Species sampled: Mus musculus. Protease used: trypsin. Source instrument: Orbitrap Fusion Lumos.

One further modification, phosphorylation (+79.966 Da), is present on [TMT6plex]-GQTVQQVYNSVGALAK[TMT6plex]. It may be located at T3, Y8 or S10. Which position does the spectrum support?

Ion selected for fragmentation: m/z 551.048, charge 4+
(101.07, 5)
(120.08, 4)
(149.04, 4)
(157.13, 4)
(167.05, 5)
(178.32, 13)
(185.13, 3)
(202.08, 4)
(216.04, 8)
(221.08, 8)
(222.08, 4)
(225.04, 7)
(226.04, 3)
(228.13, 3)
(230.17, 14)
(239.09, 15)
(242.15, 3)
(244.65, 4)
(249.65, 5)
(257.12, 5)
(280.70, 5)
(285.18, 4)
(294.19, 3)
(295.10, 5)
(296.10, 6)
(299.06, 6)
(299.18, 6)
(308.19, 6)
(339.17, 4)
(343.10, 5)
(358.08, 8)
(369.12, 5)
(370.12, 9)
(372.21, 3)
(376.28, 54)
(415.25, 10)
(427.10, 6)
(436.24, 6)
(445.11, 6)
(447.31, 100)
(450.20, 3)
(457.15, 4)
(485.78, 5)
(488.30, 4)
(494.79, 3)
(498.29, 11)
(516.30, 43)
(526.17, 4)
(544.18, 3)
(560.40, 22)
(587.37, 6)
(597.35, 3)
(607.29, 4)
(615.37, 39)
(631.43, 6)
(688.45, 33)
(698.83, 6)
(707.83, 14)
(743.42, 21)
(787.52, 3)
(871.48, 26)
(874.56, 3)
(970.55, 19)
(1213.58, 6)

Placement on Y8 fits y_7 at 874.56 and b_8 at 1213.58; placement on S10 does not. The evidence from b_3 at 516.30, b_4 at 615.37 and b_6 at 871.48 fits Y8 and not T3. Site: Y8. Peptide: [TMT6plex]-GQTVQQVY[Phospho]NSVGALAK[TMT6plex].

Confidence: 99%
Fragment annotation: y_1 at 376.28, y_2 at 447.31, y_3 at 560.40, y_3++ at 280.70, y_4 at 631.43, y_5 at 688.45, y_6 at 787.52, y_7 at 874.56, b_2 at 415.25, b_3 at 516.30, b_4 at 615.37, b_5 at 743.42, b_6 at 871.48, b_7 at 970.55, b_8 at 1213.58, b_3-H2O at 498.29, b_4-H2O at 597.35, a_3 at 488.30, a_4 at 587.37, internal-AL-CO at 157.13, internal-AL at 185.13, internal-NS at 202.08, internal-VQ at 228.13, internal-GAL at 242.15, internal-QQ at 257.12, internal-VY[Phospho] at 343.10, internal-Y[Phospho]N at 358.08, internal-Y[Phospho]NS-H2O at 427.10, internal-Y[Phospho]NS at 445.11, internal-VY[Phospho]N at 457.15, internal-VY[Phospho]NS at 544.18, Q immonium at 101.07, Y(ph) immonium at 216.04, whole tag at 230.17